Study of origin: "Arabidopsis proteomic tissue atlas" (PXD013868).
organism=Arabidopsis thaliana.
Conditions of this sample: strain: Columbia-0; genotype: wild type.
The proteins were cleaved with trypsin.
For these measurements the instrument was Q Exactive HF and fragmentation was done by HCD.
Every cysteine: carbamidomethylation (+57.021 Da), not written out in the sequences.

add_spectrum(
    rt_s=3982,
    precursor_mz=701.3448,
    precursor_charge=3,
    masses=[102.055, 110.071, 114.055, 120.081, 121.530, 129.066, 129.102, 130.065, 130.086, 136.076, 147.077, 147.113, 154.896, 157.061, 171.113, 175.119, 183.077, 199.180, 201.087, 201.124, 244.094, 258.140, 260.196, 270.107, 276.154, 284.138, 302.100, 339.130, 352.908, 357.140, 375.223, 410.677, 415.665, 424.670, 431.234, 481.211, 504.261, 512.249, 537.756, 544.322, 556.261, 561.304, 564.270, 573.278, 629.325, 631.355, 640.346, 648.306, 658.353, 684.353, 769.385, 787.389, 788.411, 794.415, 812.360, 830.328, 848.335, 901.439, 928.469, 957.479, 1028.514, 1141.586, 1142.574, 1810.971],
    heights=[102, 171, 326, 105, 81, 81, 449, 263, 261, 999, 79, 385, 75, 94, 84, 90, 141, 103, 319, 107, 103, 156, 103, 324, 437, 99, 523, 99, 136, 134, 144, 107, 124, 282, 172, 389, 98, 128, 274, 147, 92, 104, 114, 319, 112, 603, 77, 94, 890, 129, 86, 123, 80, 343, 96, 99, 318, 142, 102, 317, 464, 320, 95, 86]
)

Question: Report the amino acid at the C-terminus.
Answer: Arginine, R.

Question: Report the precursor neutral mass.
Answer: The calculation (m/z − 1.00728) × 3 returns 2101.013 Da.

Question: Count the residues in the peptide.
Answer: 18 residues long.

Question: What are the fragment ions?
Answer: 175.119 is y1, 431.234 is y4, 544.322 is y5, 631.355 is y6, 794.415 is y7, 957.479 is y8, 1028.514 is y9, 1141.586 is y10, 848.335 is b7, 424.670 is b7^2+, 481.211 is b8^2+, 537.756 is b9^2+, 573.278 is b10^2+, 830.328 is b7-18, 415.665 is b7-18^2+, 564.270 is b10-18^2+, 102.055 is a1, 129.066 is int(AG), 201.124 is int(SL), 110.071 is imm. H, 136.076 is imm. Y

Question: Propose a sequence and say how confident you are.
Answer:
- EM[Oxidation]EHPAHILAYYSLAGQR (0.98)